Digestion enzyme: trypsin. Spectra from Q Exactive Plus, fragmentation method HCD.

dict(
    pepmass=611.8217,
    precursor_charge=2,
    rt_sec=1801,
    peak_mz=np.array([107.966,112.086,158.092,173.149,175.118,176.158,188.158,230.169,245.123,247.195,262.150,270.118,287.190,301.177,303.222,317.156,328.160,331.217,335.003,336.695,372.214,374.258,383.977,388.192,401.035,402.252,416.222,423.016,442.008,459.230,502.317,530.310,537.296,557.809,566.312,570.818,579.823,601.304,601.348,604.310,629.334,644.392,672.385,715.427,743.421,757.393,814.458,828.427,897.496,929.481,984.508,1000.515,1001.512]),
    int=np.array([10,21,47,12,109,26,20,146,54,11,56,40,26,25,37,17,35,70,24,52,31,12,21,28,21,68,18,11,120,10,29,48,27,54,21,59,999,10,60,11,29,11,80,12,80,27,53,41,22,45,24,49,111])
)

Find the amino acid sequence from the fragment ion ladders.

The precursor sits at m/z 611.8217 with charge 2+, so the neutral mass is 1221.629 Da.

The b ions, taken from the N-terminus, build up from a proton (1.007):
b1 331.217: +330.210 = T with the terminal +229.16
b2 402.252: +71.035 = A
b3 530.310: +128.058 = Q
b4 601.348: +71.038 = A
b5 672.385: +71.037 = A
b6 743.421: +71.036 = A
b7 814.458: +71.037 = A
Between the last b ion and the whole peptide (MH+ - H2O): 390.17 = residues left unassigned

Putting the steps together: (tmt)-TAQAAAA{390.17}. This is not a full sequence.

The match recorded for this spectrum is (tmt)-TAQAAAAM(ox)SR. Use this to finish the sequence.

390.17: M(ox)SR, 390.169 by calculation
Peptide mass: 1221.634 Da (calculated).

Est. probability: 99%
Identified fragments:
112.09: immonium R-NH3
158.09: y1-NH3
175.12: y1
230.17: whole tag
245.12: y2-NH3
262.15: y2
303.22: a1
331.22: b1
374.26: a2
402.25: b2
416.22: y4-CH4SO
502.32: a3
530.31: b3
579.82: precursor-CH4SO++
601.35: b4
629.33: y7-CH4SO
644.39: a5
672.39: b5
715.43: a6
743.42: b6
757.39: y8-CH4SO
814.46: b7
828.43: y9-CH4SO
897.50: b8-CH4SO